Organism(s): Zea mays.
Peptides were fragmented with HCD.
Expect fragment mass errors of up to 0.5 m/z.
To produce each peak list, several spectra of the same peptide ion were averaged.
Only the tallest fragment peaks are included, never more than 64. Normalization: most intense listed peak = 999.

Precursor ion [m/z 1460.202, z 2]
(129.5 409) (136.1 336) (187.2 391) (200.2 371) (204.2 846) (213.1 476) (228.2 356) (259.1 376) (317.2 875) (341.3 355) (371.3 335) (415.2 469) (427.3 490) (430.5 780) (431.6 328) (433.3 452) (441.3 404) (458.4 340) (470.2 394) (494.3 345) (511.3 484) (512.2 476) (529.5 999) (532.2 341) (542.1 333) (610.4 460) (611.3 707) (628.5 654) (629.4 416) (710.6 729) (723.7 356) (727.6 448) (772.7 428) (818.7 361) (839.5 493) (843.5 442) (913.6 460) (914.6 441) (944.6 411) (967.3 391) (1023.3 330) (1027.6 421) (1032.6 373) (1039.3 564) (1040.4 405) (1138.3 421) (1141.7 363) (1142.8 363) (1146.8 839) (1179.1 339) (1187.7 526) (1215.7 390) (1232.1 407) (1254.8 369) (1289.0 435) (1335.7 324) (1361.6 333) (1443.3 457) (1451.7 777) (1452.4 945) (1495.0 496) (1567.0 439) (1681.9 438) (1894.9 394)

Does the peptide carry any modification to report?
Yes, the following: carbamidomethylation on C16.

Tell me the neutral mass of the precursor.
2918.389 Da, where the mass equals 2 times (m/z − 1.00728).

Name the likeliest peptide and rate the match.
NSGAQAVVEGIGDHGC(cam)EYMTGGTVVILGK (99%)

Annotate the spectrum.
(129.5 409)[?] (136.1 336)[imm(Y)] (187.2 391)[?] (200.2 371)[?] (204.2 846)[y2] (213.1 476)[?] (228.2 356)[?] (259.1 376)[b3] (317.2 875)[y3] (341.3 355)[?] (371.3 335)[?] (415.2 469)[?] (427.3 490)[?] (430.5 780)[y4] (431.6 328)[?] (433.3 452)[?] (441.3 404)[b5-NH3] (458.4 340)[b5] (470.2 394)[?] (494.3 345)[?] (511.3 484)[b6-H2O or y5-H2O] (512.2 476)[?] (529.5 999)[y5 or b6] (532.2 341)[?] (542.1 333)[?] (610.4 460)[b7-H2O or y6-H2O] (611.3 707)[?] (628.5 654)[b7 or y6] (629.4 416)[?] (710.6 729)[?] (723.7 356)[?] (727.6 448)[b8] (772.7 428)[?] (818.7 361)[?] (839.5 493)[b9-NH3] (843.5 442)[y9] (913.6 460)[b10] (914.6 441)[?] (944.6 411)[y10] (967.3 391)[?] (1023.3 330)[?] (1027.6 421)[?] (1032.6 373)[y20++] (1039.3 564)[?] (1040.4 405)[?] (1138.3 421)[?] (1141.7 363)[?] (1142.8 363)[?] (1146.8 839)[y22++ or b23++] (1179.1 339)[?] (1187.7 526)[?] (1215.7 390)[?] (1232.1 407)[?] (1254.8 369)[?] (1289.0 435)[?] (1335.7 324)[b14] (1361.6 333)[?] (1443.3 457)[?] (1451.7 777)[p-H2O++] (1452.4 945)[?] (1495.0 496)[?] (1567.0 439)[?] (1681.9 438)[b17] (1894.9 394)[?]